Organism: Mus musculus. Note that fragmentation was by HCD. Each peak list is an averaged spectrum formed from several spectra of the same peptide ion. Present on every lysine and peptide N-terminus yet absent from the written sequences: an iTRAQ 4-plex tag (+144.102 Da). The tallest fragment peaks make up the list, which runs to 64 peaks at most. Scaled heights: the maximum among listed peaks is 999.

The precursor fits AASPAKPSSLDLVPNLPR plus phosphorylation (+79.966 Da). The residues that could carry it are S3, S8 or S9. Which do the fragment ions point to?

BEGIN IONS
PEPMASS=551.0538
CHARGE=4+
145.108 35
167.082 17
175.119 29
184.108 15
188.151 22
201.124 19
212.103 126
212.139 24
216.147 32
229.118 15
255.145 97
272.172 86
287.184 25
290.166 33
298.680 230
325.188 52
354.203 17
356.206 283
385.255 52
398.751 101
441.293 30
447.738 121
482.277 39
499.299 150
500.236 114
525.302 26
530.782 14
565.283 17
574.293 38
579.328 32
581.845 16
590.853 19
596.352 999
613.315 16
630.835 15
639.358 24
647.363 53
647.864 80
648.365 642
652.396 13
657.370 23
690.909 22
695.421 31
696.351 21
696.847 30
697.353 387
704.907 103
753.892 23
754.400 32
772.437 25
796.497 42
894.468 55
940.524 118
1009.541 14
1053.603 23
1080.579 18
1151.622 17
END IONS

S3 fits b6^2+ at 447.738 and b6 at 894.468; the alternative, S8, fails to. The ion evidence from b6^2+ at 447.738 and b6 at 894.468 matches a modified S3 and not a modification on S9. The answer is S3, corresponding to AAS[Phospho]PAKPSSLDLVPNLPR.

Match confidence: firm
Ion assignments: y1 = 175.119 | y2 = 272.172 | y3 = 385.255 | y4 = 499.299 | y5 = 596.352 | y5^2+ = 298.680 | y6 = 695.421 | b1 = 216.147 | b2 = 287.184 | b6 = 894.468 | b6^2+ = 447.738 | b11^2+ = 697.353 | b12^2+ = 753.892 | y2-17 = 255.145 | y4-17 = 482.277 | y5-17 = 579.328 | y5-17^2+ = 290.166 | b3-98 = 356.206 | b6-98 = 796.497 | b6-98^2+ = 398.751 | b9-18^2+ = 574.293 | b10-98^2+ = 590.853 | b10-18^2+ = 630.835 | b11-98^2+ = 648.365 | b12-98^2+ = 704.907 | a1 = 188.151 | int. PN-28 = 184.108 | int. SL = 201.124 | int. PN = 212.103 | int. LD = 229.118 | int. PNL = 325.188 | int. PAK = 441.293 | int. PSSLD = 500.236 | int. PSSLDL = 613.315 | cleaved tag = 145.108 | b12^2+ 13C = 754.400